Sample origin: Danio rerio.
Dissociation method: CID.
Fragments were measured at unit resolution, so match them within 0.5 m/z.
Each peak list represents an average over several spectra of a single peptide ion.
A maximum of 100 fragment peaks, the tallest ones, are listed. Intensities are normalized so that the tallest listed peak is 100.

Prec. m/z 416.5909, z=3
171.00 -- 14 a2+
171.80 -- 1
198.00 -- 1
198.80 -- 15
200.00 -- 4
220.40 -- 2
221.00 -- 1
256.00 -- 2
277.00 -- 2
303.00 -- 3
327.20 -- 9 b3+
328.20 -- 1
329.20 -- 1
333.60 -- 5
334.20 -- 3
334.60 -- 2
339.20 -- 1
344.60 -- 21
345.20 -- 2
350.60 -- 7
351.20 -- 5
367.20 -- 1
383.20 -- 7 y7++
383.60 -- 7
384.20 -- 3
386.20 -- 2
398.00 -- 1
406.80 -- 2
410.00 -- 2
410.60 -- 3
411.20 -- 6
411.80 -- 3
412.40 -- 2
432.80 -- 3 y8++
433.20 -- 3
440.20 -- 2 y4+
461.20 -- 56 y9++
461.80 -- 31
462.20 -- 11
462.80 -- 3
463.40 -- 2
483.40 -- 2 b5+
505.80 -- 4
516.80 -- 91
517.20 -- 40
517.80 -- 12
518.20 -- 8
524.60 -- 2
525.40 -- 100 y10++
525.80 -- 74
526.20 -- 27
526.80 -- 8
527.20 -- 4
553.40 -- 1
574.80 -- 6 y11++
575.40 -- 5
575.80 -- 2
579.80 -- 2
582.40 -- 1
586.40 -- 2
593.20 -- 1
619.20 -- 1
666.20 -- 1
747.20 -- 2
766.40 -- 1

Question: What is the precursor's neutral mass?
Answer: 1246.751 Da, the result of (m/z minus 1.00728) times 3.

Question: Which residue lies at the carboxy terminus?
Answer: It is arginine (R).

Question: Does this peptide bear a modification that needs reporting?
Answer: Negative.

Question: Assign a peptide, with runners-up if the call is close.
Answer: VVQGVVLLHGAR, 99%

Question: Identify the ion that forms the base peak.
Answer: m/z: 525.40 | Ion: y10++ | Description: the last 10 residues (QGVVLLHGAR), charge 2+

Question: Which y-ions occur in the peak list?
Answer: y4, y7, y8, y9, y10 and y11.

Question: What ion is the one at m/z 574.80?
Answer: m/z 574.80 corresponds to y11++, i.e. the last 11 residues (VQGVVLLHGAR), charge 2+.